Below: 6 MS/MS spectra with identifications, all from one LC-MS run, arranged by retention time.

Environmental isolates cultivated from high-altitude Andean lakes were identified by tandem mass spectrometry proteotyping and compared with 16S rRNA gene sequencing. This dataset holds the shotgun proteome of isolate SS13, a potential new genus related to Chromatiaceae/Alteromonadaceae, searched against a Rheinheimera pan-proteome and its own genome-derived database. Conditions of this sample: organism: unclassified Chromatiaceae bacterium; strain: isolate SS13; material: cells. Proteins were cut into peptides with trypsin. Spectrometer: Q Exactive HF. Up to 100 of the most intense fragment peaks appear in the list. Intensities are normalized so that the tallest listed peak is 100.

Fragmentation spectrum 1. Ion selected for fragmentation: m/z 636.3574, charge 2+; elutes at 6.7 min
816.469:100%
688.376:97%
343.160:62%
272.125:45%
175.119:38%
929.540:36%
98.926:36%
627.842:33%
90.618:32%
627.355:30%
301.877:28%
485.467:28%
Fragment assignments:
mz,ion
175.119,y1
688.376,y6
816.469,y7
272.125,b3
343.160,b4
627.355,parent-18(2+)
627.842,parent-17(2+)
Ranked matches: {"AAEALKEQGAKR": "90%"}
Monoisotopic mass: 1270.6993 Da
Explained intensity: 72%

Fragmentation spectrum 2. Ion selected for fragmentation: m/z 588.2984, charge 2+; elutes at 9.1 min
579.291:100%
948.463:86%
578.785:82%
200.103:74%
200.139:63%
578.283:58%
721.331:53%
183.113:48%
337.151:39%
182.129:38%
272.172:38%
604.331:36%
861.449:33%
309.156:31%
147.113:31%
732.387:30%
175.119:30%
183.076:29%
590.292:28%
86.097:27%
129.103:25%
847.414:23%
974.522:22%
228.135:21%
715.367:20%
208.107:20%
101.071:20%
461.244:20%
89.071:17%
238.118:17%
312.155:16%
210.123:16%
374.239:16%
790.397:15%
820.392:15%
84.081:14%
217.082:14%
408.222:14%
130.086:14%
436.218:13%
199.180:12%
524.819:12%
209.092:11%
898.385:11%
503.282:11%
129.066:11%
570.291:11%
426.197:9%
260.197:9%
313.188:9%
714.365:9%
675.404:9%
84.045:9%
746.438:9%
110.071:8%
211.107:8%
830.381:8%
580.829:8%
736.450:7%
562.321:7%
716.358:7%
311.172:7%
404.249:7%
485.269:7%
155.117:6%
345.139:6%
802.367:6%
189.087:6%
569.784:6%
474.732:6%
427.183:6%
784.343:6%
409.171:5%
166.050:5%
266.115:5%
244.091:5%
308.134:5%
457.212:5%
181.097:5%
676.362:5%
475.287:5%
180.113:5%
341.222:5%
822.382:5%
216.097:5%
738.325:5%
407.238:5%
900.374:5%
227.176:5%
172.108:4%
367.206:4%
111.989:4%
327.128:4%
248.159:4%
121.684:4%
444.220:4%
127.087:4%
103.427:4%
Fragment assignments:
mz,ion
147.113,y1
260.197,y2
374.239,y3
503.282,y4
604.331,y5
732.387,y6
847.414,y7
948.463,y8
474.732,y8(2+)
228.135,b2
129.103,y1-18
130.086,y1-17
485.269,y4-18
715.367,y6-17
830.381,y7-17
210.123,b2-18
211.107,b2-17
311.172,b3-18
312.155,b3-17
426.197,b4-18
427.183,b4-17
784.343,b7-18
898.385,b8-18
101.071,a1
200.139,a2
579.291,parent-18(2+)
327.128,int(TDQ-18)
345.139,int(TDQ)
84.045,imm. E-18
84.081,imm. K-17
86.097,imm. L/I
Ranked matches: {"QVTDQTENLK": "99%"}
Monoisotopic mass: 1174.5830 Da
Explained intensity: 39%

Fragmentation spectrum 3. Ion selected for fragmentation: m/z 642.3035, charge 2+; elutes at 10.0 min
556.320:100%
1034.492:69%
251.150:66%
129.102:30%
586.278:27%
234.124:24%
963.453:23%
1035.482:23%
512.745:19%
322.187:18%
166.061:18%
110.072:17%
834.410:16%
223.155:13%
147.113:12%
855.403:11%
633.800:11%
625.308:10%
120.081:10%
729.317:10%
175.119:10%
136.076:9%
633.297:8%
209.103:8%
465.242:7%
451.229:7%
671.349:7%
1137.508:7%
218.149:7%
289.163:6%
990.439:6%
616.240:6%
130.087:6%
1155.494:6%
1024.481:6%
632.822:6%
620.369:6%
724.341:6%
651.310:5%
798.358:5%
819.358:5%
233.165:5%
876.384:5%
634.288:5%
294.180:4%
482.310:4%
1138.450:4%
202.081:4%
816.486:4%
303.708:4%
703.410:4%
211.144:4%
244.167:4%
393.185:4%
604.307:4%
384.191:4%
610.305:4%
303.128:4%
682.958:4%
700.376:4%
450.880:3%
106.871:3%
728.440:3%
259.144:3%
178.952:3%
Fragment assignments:
mz,ion
147.113,y1
294.180,y2
465.242,y4
651.310,y6
855.403,y8
1155.494,y11
633.297,b6
819.358,b8
876.384,b9
990.439,b10
1137.508,b11
129.102,y1-18
130.087,y1-17
634.288,y6-17
633.800,parent-17(2+)
120.081,imm. F
Ranked matches: {"KGNEGFGEGNFK": "90%"}
Monoisotopic mass: 1282.5942 Da
Explained intensity: 18%

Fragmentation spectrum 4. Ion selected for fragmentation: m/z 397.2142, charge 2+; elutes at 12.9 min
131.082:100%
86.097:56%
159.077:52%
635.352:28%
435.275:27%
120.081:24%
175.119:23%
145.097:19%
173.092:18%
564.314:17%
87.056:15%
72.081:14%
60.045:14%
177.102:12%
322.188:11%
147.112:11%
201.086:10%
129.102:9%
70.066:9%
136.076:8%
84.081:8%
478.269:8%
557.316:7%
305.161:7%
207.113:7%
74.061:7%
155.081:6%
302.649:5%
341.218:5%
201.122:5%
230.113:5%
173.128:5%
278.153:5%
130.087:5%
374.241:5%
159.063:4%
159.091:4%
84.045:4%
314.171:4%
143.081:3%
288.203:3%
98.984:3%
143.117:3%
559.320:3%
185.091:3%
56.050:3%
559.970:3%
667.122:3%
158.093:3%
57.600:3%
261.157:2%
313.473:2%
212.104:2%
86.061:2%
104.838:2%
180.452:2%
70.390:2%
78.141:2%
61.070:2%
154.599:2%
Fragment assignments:
mz,ion
175.119,y1
322.188,y2
435.275,y3
564.314,y4
635.352,y5
159.077,b2
230.113,b3
158.093,y1-17
305.161,y2-17
212.104,b3-18
60.045,a1
131.082,a2
143.081,int(AA)
173.092,int(AE-28)
201.086,int(AE)
314.171,int(AEL)
84.045,imm. E-18
86.097,imm. L/I
120.081,imm. F
Ranked matches: {"SAAELFR": "95%"}
Monoisotopic mass: 792.4130 Da
Explained intensity: 64%

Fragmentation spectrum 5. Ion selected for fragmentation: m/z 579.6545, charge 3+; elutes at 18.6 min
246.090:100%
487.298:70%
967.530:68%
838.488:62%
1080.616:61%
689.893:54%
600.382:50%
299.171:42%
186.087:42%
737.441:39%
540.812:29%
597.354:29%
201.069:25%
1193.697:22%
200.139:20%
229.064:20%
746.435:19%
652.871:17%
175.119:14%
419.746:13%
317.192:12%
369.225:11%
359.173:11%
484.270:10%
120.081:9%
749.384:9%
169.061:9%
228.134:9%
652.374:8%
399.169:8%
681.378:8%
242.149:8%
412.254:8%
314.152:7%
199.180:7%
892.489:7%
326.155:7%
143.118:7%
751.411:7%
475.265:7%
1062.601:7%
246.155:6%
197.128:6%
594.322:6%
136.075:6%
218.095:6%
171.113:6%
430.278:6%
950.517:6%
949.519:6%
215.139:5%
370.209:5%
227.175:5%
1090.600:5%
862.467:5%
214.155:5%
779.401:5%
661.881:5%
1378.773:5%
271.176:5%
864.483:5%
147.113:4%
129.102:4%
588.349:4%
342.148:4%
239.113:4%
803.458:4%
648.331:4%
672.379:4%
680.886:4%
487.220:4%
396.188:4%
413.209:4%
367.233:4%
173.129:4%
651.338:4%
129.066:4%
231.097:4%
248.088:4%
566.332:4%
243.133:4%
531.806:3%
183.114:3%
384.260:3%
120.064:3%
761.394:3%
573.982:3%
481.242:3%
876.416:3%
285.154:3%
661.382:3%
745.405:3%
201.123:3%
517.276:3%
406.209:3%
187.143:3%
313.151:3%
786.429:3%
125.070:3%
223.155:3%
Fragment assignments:
mz,ion
175.119,y1
246.155,y2
317.192,y3
430.278,y4
487.298,y5
600.382,y6
737.441,y7
369.225,y7(2+)
838.488,y8
419.746,y8(2+)
967.530,y9
484.270,y9(2+)
1080.616,y10
540.812,y10(2+)
1193.697,y11
597.354,y11(2+)
661.382,y12(2+)
1378.773,y13
689.893,y13(2+)
746.435,y14(2+)
803.458,y15(2+)
246.090,b2
359.173,b3
949.519,y9-18
475.265,y9-18(2+)
1062.601,y10-18
531.806,y10-18(2+)
588.349,y11-18(2+)
652.374,y12-18(2+)
652.871,y12-17(2+)
680.886,y13-18(2+)
681.378,y13-17(2+)
229.064,b2-17
342.148,b3-17
399.169,b4-17
218.095,a2
573.982,parent-17(3+)
143.118,int(IG-28)
171.113,int(IG)
186.087,int(GQ)
199.180,int(IL-28)
200.139,int(NI-28)
214.155,int(QI-28)
215.139,int(LE-28)
227.175,int(IL)
228.134,int(NI)
231.097,int(ET)
239.113,int(TH)
242.149,int(QI)
243.133,int(LE)
285.154,int(NIG)
299.171,int(IGQ)
412.254,int(IGQI)
481.242,int(LETH)
661.881,y12(2+) 13C
950.517,y9-18 13C
Ranked matches: {"MNIGQILETHLGLAAR": "99%"}
Monoisotopic mass: 1735.9403 Da
Explained intensity: 82%

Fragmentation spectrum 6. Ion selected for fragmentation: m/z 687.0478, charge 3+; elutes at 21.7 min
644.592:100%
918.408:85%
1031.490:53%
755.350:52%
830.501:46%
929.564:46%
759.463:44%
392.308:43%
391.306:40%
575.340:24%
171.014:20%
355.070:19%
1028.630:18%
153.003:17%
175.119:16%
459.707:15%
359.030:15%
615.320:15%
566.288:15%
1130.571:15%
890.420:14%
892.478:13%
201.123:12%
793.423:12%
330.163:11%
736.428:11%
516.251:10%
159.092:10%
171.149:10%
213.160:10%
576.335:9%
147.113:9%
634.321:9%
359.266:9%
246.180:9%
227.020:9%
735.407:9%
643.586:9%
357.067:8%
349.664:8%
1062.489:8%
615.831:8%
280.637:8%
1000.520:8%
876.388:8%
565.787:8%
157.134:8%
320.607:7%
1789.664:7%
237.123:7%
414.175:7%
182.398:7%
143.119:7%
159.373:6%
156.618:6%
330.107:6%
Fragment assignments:
mz,ion
147.113,y1
246.180,y2
359.266,y3
575.340,y5
759.463,y7
830.501,y8
929.564,y9
1028.630,y10
414.175,b3
349.664,b6(2+)
755.350,b7
918.408,b8
459.707,b8(2+)
1031.490,b9
516.251,b9(2+)
1130.571,b10
565.787,b10(2+)
615.320,b11(2+)
890.420,a8
201.123,int(LS)
213.160,int(IV)
330.163,int(LSE)
Ranked matches: {"HFEVNAGYIVVAALSELVK": "99%"}
Monoisotopic mass: 2058.1150 Da
Explained intensity: 51%